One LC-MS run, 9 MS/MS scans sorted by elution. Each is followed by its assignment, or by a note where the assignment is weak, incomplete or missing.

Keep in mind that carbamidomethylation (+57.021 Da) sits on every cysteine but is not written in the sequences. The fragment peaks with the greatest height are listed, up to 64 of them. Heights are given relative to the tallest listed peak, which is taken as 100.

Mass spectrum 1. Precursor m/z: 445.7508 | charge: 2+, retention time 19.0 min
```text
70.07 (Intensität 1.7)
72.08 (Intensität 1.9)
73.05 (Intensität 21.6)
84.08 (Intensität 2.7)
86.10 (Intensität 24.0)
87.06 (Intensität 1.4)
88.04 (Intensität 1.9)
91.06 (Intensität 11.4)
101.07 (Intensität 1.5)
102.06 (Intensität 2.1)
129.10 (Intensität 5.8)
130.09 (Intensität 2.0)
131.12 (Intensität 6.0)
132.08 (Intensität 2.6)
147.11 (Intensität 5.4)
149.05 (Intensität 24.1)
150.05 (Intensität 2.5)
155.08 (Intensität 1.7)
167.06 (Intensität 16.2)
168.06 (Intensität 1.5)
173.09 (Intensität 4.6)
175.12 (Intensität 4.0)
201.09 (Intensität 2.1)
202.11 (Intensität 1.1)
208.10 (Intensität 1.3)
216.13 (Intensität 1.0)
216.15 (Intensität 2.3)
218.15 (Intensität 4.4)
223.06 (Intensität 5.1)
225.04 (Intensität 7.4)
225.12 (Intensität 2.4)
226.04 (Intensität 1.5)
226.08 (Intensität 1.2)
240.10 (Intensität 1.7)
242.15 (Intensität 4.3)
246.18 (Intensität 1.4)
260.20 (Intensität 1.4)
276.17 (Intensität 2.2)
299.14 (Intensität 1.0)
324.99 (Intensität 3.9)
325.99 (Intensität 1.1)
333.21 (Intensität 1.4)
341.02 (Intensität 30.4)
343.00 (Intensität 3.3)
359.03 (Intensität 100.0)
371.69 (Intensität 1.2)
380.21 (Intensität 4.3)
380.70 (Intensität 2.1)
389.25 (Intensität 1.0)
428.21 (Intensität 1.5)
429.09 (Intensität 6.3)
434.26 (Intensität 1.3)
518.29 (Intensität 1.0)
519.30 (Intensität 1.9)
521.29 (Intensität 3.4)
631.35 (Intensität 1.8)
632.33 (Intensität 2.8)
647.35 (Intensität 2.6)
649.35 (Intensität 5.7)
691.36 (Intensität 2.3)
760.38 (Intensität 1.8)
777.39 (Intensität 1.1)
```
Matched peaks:
147.11,y1+ +K
246.18,y2+ +V
333.21,y3+ +S
434.26,y4+ +T
521.29,y5+ +S
649.35,y6+ +Q
242.15,b2+ +IQ
129.10,y1-H2O+
130.09,y1-NH3+
631.35,y6-H2O+
632.33,y6-NH3+
760.38,y7-NH3+
380.21,y7-H2O++
380.70,y7-NH3++
225.12,b2-NH3+
72.08,imm(V)
84.08,imm(K-NH3)
86.10,imm(L/I)
101.07,imm(Q)
Interpretation: IQQSTSVK
Match confidence: 99%
Bond coverage: 6 of 7
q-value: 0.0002

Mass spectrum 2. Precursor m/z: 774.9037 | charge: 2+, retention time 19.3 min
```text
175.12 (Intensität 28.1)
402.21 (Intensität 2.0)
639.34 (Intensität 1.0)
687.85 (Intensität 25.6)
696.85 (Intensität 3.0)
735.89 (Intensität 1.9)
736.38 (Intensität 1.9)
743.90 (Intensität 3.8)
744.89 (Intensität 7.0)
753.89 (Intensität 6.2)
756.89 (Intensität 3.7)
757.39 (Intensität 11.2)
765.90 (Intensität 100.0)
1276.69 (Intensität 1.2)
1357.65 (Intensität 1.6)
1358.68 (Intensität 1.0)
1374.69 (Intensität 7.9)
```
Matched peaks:
175.12,y1+ +R
402.21,b4+
1374.69,b15+
687.85,b15++
1357.65,b15-NH3+
765.90,prec-H2O++
Interpretation: SASRPARPGPAPGGDR
Match confidence: 60%

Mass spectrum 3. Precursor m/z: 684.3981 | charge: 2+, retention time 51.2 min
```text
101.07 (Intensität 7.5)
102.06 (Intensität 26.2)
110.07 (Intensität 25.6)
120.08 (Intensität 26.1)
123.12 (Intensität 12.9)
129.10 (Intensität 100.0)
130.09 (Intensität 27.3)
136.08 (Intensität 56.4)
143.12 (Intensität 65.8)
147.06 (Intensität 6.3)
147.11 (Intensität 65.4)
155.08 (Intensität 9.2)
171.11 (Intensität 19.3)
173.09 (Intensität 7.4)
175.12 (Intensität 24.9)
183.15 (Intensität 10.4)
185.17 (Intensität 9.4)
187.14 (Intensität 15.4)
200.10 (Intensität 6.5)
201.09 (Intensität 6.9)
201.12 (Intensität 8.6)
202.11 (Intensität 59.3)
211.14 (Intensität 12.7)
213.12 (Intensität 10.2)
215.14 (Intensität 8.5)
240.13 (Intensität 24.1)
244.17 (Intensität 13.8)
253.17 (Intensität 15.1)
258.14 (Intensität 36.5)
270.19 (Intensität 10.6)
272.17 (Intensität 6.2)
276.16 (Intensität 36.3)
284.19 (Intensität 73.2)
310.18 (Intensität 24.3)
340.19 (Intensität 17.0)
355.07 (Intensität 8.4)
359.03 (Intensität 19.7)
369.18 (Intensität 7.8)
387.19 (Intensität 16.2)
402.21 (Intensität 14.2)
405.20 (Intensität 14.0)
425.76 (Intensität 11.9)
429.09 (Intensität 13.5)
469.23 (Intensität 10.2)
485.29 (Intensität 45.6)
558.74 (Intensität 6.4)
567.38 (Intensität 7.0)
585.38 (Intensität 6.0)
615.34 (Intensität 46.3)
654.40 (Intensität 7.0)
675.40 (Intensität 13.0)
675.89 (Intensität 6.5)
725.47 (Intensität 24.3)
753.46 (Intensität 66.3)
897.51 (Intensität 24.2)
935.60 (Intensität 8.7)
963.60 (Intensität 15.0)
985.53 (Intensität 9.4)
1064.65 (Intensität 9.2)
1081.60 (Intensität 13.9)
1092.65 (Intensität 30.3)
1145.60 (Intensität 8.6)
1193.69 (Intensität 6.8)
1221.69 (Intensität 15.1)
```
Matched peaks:
147.11,y1+ +K
276.16,y2+ +E
405.20,y3+ +E
615.34,y5+ +PL
985.53,y9+
270.19,b2+ +LR
654.40,b6+
753.46,b7+ +V
425.76,b8++ +P
963.60,b9+ +L
1092.65,b10+ +E
1221.69,b11+ +E
129.10,y1-H2O+
130.09,y1-NH3+
258.14,y2-H2O+
387.19,y3-H2O+
253.17,b2-NH3+
725.47,a7+
935.60,a9+
1064.65,a10+
1193.69,a11+
675.40,prec-H2O++
675.89,prec-NH3++
340.19,internal PLE
469.23,internal PLEE
102.06,imm(E)
Interpretation: LRLPSSVPLEEK
Match confidence: 99%
Bond coverage: 8 of 11
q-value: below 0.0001

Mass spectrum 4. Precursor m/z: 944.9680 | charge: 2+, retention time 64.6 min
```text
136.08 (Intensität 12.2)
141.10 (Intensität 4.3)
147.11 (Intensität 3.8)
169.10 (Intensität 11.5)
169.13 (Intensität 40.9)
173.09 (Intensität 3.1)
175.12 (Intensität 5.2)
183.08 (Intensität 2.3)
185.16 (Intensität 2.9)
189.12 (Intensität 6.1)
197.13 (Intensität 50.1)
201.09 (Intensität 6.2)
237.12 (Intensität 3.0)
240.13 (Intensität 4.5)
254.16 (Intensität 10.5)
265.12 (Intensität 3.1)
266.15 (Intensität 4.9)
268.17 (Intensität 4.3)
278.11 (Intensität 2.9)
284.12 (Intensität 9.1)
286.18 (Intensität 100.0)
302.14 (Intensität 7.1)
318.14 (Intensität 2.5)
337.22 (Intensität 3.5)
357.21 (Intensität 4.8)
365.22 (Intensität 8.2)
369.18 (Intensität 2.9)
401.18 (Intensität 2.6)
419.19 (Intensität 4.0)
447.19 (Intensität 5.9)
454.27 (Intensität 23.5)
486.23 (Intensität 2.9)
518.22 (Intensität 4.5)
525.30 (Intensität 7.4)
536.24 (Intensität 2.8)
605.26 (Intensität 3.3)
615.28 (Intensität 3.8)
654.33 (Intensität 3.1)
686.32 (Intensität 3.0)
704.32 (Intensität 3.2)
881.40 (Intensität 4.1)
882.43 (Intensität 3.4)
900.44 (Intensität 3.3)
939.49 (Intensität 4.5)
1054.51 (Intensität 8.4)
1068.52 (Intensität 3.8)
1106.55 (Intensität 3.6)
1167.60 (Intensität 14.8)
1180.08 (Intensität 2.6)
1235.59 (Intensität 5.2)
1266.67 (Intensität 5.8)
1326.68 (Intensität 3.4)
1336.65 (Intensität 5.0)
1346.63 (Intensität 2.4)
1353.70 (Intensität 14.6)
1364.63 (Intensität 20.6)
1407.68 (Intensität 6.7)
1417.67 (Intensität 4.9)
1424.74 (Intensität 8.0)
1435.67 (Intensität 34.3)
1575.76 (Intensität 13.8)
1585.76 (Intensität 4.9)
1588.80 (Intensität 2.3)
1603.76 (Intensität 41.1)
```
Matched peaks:
189.12,y2+ +VA
286.18,y3+ +P
357.21,y4+ +A
454.27,y5+ +P
525.30,y6+ +A
939.49,y9+ +REE
1054.51,y10+ +D
1167.60,y11+ +L
1266.67,y12+ +V
1353.70,y13+ +S
1424.74,y14+ +A
201.09,b2+ +EA
302.14,b3+ +T
536.24,b5+ +YA
1106.55,b10+
1235.59,b11+ +E
1364.63,b12+ +E
1435.67,b13+ +A
1603.76,b15+ +PA
900.44,b17++ +PV
268.17,y3-H2O+
183.08,b2-H2O+
284.12,b3-H2O+
447.19,b4-H2O+
518.22,b5-H2O+
605.26,b6-H2O+
704.32,b7-H2O+
1346.63,b12-H2O+
1417.67,b13-H2O+
1585.76,b15-H2O+
173.09,a2+
1407.68,a13+
1575.76,a15+
141.10,internal AP-CO
169.10,internal AP
169.13,internal PV-CO
197.13,internal PV
237.12,internal TY-CO
240.13,internal APA
265.12,internal TY
266.15,internal PAP
365.22,internal PAPV
136.08,imm(Y)
Interpretation: EATYASVLDREEAPAPVA
Match confidence: 99%
Bond coverage: 16 of 17
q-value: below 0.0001

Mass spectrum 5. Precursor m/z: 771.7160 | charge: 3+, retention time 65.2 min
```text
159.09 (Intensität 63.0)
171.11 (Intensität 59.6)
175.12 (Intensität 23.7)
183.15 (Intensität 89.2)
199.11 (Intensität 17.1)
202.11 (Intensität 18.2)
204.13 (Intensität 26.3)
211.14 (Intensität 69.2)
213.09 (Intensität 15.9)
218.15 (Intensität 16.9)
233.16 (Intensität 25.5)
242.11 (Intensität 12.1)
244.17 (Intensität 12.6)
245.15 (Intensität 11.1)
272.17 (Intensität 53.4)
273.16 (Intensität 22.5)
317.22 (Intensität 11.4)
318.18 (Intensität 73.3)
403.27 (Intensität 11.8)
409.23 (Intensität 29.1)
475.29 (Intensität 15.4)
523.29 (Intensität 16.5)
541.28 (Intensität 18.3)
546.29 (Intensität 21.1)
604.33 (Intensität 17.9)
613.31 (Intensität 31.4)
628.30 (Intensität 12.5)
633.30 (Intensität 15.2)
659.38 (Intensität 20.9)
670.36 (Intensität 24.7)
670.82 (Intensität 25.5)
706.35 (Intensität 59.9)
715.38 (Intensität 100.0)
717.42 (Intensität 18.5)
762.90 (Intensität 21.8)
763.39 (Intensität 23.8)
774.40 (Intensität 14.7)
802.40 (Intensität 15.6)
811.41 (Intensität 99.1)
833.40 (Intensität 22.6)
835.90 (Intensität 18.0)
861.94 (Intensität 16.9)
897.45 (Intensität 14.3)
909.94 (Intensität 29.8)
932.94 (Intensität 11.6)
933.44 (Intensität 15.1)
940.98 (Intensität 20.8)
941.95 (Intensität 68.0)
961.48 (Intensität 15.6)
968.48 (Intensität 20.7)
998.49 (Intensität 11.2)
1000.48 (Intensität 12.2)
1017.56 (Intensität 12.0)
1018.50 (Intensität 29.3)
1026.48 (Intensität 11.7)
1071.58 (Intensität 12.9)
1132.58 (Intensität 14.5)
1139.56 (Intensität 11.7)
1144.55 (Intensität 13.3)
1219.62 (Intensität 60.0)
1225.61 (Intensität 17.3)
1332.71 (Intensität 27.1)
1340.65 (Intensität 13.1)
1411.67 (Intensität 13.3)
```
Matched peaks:
218.15,y2+ +AK
633.30,y5+ +HYD
1026.48,y8+ +QQH
1139.56,y9+ +I
835.90,y14++
941.95,y16++ +PD
998.49,y17++ +I
171.11,b2+ +VA
318.18,b3+ +F
909.94,y16-CH4SO++
932.94,y16-H2O++
933.44,y16-NH3++
Interpretation: VAFIPDLGM(+15.99)DVIQQHHYDAK
Match confidence: 90%
Bond coverage: 8 of 19
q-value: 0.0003
Likely interfering peptide: IPISDNSVIEGTLGK [z=2] - y2+ 204.13, b2+ 211.14, y3+ 317.22, y5+ 475.29, y6+ 604.33, y10+ 1017.56, y11+ 1132.58, y12+ 1219.62, y13+ 1332.71

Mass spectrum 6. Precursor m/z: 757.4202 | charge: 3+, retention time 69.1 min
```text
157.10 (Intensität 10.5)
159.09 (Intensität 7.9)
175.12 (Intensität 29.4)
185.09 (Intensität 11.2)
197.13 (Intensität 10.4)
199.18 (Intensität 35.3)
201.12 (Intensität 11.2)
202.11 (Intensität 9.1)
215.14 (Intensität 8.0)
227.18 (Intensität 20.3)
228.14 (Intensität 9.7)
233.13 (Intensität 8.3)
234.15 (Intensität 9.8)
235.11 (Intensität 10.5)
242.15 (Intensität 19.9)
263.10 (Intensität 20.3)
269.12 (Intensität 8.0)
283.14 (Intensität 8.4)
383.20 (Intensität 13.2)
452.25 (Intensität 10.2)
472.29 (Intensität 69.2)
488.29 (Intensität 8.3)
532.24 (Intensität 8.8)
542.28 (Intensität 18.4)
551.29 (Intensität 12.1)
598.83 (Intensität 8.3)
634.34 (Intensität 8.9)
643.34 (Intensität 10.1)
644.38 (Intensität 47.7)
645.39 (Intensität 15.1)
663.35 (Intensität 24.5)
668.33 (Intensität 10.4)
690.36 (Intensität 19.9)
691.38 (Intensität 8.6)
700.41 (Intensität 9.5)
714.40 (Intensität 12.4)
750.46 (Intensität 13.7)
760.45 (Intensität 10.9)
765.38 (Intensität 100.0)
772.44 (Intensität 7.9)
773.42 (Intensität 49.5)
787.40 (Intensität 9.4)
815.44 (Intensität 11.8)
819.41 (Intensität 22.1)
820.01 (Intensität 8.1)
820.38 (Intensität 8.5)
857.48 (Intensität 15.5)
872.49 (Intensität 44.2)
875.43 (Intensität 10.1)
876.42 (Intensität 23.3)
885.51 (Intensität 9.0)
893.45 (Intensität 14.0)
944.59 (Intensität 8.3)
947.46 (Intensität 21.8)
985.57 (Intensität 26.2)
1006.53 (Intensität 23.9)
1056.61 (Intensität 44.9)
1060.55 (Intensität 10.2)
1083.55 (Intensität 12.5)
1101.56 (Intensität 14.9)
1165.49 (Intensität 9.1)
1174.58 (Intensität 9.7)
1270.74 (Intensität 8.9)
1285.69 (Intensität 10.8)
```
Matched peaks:
175.12,y1+ +R
488.29,y4+ +ELA
644.38,y6+ +GV
773.42,y7+ +E
872.49,y8+ +V
985.57,y9+ +L
1056.61,y10+ +A
1270.74,y12+ +TI
714.40,b7+
815.44,b8+ +T
1101.56,b11+ +GQT
551.29,b11++
1285.69,b13+ +IA
1083.55,b11-H2O+
542.28,b11-H2O++
598.83,b12-H2O++
634.34,b13-H2O++
691.38,b14-NH3++
Interpretation: GRLTNTATGQTIALVEGVELAR
Match confidence: 99%
Bond coverage: 11 of 21
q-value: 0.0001
Likely interfering peptide: LIESYDTNGDGVLQPSEFASK [z=3] - b2+ 227.18, y2+ 234.15, y4+ 452.25, y6+ 668.33, y7+ 765.38, y9+ 1006.53

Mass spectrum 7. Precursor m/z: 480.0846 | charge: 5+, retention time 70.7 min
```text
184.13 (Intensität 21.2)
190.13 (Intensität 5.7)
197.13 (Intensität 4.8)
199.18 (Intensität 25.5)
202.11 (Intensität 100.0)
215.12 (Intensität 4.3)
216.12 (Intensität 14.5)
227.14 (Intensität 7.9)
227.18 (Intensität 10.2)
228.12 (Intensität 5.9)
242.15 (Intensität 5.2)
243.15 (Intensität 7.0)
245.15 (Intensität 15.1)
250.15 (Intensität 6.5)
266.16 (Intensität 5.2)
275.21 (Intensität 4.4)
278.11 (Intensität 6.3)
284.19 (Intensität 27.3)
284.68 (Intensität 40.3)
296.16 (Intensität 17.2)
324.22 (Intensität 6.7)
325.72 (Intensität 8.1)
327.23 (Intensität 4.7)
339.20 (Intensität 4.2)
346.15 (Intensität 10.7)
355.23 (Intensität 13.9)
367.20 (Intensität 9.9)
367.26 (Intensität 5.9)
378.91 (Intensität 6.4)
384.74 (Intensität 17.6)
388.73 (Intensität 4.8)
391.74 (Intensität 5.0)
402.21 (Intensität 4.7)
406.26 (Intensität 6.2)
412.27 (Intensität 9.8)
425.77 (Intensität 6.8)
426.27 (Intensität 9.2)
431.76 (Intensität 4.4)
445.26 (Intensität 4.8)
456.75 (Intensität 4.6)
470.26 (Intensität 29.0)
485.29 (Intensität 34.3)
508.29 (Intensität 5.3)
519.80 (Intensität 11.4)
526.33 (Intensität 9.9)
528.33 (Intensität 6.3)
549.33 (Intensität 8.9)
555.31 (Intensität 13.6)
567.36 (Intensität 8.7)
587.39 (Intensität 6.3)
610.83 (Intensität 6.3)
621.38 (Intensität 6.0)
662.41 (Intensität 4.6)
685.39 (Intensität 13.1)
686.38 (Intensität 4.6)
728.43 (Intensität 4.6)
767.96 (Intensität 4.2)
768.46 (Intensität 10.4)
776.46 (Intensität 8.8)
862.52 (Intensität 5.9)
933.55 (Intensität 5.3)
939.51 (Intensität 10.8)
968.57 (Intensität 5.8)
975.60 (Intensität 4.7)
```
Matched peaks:
275.21,y2+ +KK
412.27,y3+ +H
549.33,y4+ +H
662.41,y5+ +I
776.46,y6+ +N
388.73,y6++
939.51,y7+ +Y
470.26,y7++
519.80,y8++ +V
555.31,y9++ +A
227.18,b2+ +II
355.23,b3+ +Q
862.52,b8+
431.76,b8++
975.60,b9+ +L
610.83,y10-NH3++
199.18,a2+
426.27,internal LLAQ
Interpretation: IIQLSVAHLLAQAVYNIHHKK
Match confidence: 99%
Bond coverage: 12 of 20
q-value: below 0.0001

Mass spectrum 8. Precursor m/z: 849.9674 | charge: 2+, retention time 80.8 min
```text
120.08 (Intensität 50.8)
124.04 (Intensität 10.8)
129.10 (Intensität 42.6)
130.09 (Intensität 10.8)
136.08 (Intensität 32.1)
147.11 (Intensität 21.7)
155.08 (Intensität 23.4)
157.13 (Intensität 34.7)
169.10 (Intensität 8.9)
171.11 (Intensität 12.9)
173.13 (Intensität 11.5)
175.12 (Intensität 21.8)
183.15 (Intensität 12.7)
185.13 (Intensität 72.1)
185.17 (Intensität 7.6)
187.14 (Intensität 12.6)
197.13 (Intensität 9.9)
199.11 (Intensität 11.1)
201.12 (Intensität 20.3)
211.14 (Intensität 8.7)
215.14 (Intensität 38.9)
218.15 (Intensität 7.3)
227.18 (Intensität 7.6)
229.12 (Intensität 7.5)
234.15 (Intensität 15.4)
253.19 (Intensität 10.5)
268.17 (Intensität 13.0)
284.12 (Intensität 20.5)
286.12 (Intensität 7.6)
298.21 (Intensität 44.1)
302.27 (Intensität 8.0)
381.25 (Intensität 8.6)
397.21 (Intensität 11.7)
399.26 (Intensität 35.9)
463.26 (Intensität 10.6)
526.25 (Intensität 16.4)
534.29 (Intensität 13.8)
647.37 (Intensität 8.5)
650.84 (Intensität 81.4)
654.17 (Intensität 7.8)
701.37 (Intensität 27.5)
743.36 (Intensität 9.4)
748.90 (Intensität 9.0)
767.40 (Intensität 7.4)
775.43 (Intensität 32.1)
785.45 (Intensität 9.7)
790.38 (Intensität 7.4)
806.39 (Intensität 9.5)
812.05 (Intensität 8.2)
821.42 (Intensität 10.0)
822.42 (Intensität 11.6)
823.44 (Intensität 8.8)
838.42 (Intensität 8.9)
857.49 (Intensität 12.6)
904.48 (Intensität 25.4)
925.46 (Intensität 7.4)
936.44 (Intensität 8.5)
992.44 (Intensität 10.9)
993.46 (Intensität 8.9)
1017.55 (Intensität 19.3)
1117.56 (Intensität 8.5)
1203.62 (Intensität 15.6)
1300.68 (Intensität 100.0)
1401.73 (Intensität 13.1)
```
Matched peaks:
147.11,y1+ +K
218.15,y2+ +A
463.26,y5+ +SAS
534.29,y6+ +A
647.37,y7+ +L
775.43,y9+ +GA
904.48,y10+ +E
1017.55,y11+ +L
1203.62,y13+ +GE
1300.68,y14+ +P
650.84,y14++
1401.73,y15+ +T
701.37,y15++
185.13,b2+ +AL
298.21,b3+ +L
399.26,b4+ +T
129.10,y1-H2O+
130.09,y1-NH3+
201.12,y2-NH3+
748.90,y16-H2O++
381.25,b4-H2O+
157.13,a2+
155.08,internal PG
171.11,internal TP-CO
187.14,internal LT-CO
197.13,internal LT-H2O
199.11,internal TP
215.14,internal LT
227.18,internal LL
284.12,internal PGE
397.21,internal PGEL
526.25,internal PGELE
Interpretation: ALLTPGELEGALASASAK
Match confidence: 99%
Bond coverage: 12 of 17
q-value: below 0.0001

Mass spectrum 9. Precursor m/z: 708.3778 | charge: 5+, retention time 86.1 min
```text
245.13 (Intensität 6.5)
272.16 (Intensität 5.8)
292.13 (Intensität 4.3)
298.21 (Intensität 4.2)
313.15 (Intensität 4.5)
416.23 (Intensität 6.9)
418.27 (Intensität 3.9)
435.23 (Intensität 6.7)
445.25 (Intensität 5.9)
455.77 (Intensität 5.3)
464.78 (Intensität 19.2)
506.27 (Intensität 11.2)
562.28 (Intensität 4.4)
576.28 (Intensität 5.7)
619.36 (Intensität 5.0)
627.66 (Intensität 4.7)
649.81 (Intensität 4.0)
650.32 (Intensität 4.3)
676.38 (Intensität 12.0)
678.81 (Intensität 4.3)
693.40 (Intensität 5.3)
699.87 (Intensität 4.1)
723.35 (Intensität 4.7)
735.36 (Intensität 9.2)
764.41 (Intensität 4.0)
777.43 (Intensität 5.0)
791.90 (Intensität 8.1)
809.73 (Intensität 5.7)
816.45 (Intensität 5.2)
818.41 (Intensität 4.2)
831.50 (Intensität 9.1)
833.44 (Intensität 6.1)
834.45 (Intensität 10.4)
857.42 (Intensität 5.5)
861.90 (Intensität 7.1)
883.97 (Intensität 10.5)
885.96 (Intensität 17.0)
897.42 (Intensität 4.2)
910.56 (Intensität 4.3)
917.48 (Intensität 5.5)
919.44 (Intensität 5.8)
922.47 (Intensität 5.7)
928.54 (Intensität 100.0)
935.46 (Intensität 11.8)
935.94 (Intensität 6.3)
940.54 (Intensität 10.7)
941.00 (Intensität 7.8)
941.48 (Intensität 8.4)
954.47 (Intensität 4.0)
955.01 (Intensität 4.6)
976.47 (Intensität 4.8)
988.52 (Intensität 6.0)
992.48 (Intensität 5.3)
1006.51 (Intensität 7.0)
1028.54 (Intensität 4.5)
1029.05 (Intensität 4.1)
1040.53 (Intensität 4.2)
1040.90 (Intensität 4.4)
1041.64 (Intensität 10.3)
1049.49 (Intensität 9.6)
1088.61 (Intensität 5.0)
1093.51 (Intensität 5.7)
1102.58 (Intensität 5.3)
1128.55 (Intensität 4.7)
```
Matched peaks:
418.27,y4+
831.50,y9+
928.54,y10+ +P
464.78,y10++
1041.64,y11+ +I
955.01,y18++
922.47,y26+++
1040.53,y30+++
272.16,b3+ +LAS
455.77,y10-H2O++
292.13,internal SFG
298.21,internal ALI
Interpretation: LASFGALIHGSSGHFFYNFLDSKIPGTAALTVAK
Match confidence: 60%

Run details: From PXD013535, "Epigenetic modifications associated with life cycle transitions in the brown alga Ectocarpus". Species: Ectocarpus siliculosus. Histones acid-extracted from isolated nuclei, TCA-precipitated, separated on 14% SDS-PAGE; bands excised and digested with trypsin/LysC (or chymotrypsin, ArgC, elastase); nanoLC-MS/MS on Q Exactive HF-X or TripleTOF 6600, Mascot search. Recorded for this sample: strain: Ec32; material: histones from isolated nuclei; extract: acid-extracted histones, SDS-PAGE gel band, protease digest. Proteolysis: trypsin. Recorded with HCD fragmentation (instrument: Q Exactive HF-X).